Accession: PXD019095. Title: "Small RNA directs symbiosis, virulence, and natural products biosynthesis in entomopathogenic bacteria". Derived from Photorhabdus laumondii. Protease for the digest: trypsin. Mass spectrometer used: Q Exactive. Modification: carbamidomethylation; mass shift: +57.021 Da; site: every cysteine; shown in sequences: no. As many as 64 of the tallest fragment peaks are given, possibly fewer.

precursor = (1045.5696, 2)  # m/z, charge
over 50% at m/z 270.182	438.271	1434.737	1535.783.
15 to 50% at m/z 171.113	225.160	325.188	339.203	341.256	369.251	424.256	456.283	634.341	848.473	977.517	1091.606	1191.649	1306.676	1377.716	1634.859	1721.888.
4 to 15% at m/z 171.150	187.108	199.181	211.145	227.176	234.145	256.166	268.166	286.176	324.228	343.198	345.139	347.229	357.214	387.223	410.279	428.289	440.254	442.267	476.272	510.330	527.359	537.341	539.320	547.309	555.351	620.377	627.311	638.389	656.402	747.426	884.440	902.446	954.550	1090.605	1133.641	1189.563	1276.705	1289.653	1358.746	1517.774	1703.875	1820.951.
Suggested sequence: IGVVSVTGADTLETLSAELSK (99%)
Elemental formula: C90H156N22O34
Precursor mass error: +4.4 ppm
Share of listed intensity explained: 78%
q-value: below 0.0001
Protein match: DUF1471 domain-containing protein (GPY51_10185, A0A6L9JK98)
Protein positions: 34-54
Fragment matches:
171.113 → b2
187.108 → VS internal
234.145 → y2
256.166 → GVV internal
268.166 → VVS-H2O internal
270.182 → b3
286.176 → VVS internal
341.256 → a4
343.198 → GVVS internal
345.139 → TGAD internal
347.229 → y3
369.251 → b4
387.223 → VSVT internal
428.289 → a5
438.271 → b5-H2O
456.283 → b5
476.272 → y4
527.359 → a6
537.341 → b6-H2O
547.309 → y5
555.351 → b6
634.341 → y6
638.389 → b7-H2O
656.402 → b7
747.426 → y7
848.473 → y8
977.517 → y9
1090.605 → y10
1091.606 → y10 isotope
1191.649 → y11
1289.653 → y12-NH3
1306.676 → y12
1377.716 → y13
1434.737 → y14
1517.774 → y15-H2O
1535.783 → y15
1634.859 → y16
1703.875 → y17-H2O
1721.888 → y17
1820.951 → y18